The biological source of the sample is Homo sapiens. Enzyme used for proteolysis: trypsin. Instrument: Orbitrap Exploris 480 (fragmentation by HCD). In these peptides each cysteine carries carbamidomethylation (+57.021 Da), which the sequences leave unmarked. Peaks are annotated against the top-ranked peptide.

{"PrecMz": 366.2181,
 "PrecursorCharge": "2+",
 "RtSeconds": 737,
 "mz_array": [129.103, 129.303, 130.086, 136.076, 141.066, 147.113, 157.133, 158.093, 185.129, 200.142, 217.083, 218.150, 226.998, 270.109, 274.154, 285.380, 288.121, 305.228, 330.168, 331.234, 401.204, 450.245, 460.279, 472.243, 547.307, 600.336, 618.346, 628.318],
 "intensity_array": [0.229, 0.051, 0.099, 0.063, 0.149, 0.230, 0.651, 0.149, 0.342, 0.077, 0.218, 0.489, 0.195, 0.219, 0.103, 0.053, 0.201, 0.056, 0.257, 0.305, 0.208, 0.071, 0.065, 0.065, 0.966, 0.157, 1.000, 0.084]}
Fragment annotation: y1 +K = 147.11; y2 +A = 218.15; y3 +L = 331.23; y4 +E = 460.28; y5 +S = 547.31; y6 +A = 618.35; b2 +LA = 185.13; b4 +SE = 401.20; y1-18 = 129.10; y1-17 = 130.09; y2-18 = 200.14; y6-18 = 600.34; a2 = 157.13; internal SE = 217.08; internal ASE-18 = 270.11; internal ASE = 288.12; internal SEL = 330.17
Candidate: LASELAK - very likely
PTMs: none
Molecular formula: C32H58N8O11
Calculated mass: 730.4225 Da
Mass error: -1.2 ppm
Intensity explained: 85%
Observed mass: 730.422 Da
Residues whose order the peaks leave open: none